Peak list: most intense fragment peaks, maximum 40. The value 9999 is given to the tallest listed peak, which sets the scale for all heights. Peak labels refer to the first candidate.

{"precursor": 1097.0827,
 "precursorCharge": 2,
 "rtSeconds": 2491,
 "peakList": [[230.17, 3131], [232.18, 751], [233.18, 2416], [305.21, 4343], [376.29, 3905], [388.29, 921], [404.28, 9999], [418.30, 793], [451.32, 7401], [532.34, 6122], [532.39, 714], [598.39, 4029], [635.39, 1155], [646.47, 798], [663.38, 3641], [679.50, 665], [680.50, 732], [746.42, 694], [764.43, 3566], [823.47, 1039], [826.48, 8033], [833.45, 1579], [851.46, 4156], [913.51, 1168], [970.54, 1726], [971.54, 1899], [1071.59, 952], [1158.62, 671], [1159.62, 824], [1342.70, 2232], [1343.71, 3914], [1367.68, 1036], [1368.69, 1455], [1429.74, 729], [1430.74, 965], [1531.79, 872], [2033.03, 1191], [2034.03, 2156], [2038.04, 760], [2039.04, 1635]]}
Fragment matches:
- y1, 451.32
- y2, 598.39
- y4, 826.48
- y5, 913.51
- y6, 970.54
- y7, 1071.59
- y8, 1158.62
- y10, 1342.70
- y11, 1429.74
- b1, 404.28
- b2, 532.34
- b3, 663.38
- b4, 764.43
- b5, 851.46
- b11, 1367.68
- b4-H2O, 746.42
- b5-H2O, 833.45
- a1, 376.29
- a3, 635.39
- a5, 823.47
- tag ion, 305.21
- y6+i, 971.54
- y8+i, 1159.62
- b11+i, 1368.69
- y11+i, 1430.74
Hits:
- [+304.2071]-VQMTSPSSTGSPMFK[+304.2071] 99%
Theoretical neutral mass: 2192.1467 Da | Explained intensity: 77% | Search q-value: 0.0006 | Neutral mass: 2192.151 Da

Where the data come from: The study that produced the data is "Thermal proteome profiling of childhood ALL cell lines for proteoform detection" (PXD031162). The sample derives from Homo sapiens. Sample details: material: cells; health: childhood B cell precursor acute lymphoblastic leukemia; extract: soluble protein after heat treatment; fraction: 56. Protein cleavage by trypsin. Acquired on Q Exactive HF with HCD.